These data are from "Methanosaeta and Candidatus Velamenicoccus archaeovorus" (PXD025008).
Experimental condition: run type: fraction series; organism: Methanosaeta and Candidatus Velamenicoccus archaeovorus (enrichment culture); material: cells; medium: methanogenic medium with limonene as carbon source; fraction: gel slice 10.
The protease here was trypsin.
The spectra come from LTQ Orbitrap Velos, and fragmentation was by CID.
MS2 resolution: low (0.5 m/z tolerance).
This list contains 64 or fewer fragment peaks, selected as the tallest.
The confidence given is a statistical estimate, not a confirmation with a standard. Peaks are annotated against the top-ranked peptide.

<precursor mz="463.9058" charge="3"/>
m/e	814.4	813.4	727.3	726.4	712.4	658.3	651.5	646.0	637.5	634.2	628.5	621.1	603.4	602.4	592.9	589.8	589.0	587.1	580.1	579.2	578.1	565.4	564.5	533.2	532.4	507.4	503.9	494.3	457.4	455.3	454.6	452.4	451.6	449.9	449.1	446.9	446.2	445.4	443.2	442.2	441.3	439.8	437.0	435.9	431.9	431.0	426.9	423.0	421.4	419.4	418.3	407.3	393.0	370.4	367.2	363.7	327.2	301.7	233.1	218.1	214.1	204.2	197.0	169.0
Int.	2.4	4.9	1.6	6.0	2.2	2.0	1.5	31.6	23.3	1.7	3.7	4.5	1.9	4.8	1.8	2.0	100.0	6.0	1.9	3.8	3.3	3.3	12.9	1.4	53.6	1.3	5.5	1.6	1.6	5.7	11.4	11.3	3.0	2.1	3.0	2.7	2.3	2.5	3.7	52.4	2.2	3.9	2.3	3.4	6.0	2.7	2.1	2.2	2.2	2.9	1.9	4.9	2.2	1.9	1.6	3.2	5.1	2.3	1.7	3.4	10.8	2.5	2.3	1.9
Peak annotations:
m/z 218.1: y2 +AK
m/z 439.8: y8^2
m/z 503.9: y9^2 +K
m/z 532.4: y10^2 +G
m/z 589.0: y11^2 +L
m/z 646.0: y12^2 +N
m/z 214.1: b2 +VN
m/z 327.2: b3 +L
Best match: VNLGKPM[Oxidation]SEAEAK (99%)
PTMs: oxidation on M7 | Theoretical neutral mass: 1388.6970 Da | Precursor mass error: -1.0 ppm | Intensity explained: 46% | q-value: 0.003 | Measured neutral mass: 1388.696 Da